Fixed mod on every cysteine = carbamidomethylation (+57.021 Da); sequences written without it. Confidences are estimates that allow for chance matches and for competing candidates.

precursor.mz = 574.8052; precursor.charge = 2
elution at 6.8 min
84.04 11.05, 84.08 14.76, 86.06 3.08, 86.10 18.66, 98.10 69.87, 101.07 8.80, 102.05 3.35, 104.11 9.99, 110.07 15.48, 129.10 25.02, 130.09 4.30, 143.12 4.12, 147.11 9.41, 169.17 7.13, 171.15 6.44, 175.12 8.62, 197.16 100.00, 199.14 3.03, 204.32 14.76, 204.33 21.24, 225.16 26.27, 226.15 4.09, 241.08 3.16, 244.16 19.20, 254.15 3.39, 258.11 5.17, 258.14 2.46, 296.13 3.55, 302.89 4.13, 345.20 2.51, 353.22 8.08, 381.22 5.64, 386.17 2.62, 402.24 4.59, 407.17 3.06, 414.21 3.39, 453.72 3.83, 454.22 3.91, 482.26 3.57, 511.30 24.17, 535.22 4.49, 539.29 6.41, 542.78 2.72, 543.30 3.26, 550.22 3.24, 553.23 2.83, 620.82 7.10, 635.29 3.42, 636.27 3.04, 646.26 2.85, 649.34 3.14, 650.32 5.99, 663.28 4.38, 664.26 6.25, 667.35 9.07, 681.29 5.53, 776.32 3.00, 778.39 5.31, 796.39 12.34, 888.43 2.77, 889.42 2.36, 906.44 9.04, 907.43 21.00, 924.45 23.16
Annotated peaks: {"y1 +K": 147.11, "y2 +P": 244.16, "y3 +H": 381.22, "y5 +GT": 539.29, "y7 +EQ": 796.39, "y8 +Q": 924.45, "b2 +[Delta:H(2)C(2)]-VV": 225.16, "b3 +Q": 353.22, "b4 +E": 482.26, "y1-H2O": 129.10, "y1-NH3": 130.09, "y2-H2O": 226.15, "y7-H2O": 778.39, "y8-H2O": 906.44, "y8-NH3": 907.43, "y8-H2O(2+)": 453.72, "y8-NH3(2+)": 454.22, "a1": 98.10, "a2": 197.16, "QE internal": 258.11, "GTH internal": 296.13, "QEQ internal": 386.17, "imm E-H2O": 84.04, "imm K-NH3": 84.08, "imm Q": 101.07, "imm E": 102.05, "imm H": 110.07}
Top hit: [Delta:H(2)C(2)]-VVQEQGTHPK
Match confidence: 80%

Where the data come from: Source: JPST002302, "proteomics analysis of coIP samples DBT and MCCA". The sample was obtained from Mus musculus. Sample conditions: genotype: wild type; treatment: anti-MCCA antibody pull-down. Digestion: trypsin. Instrument and fragmentation method: Q Exactive, HCD.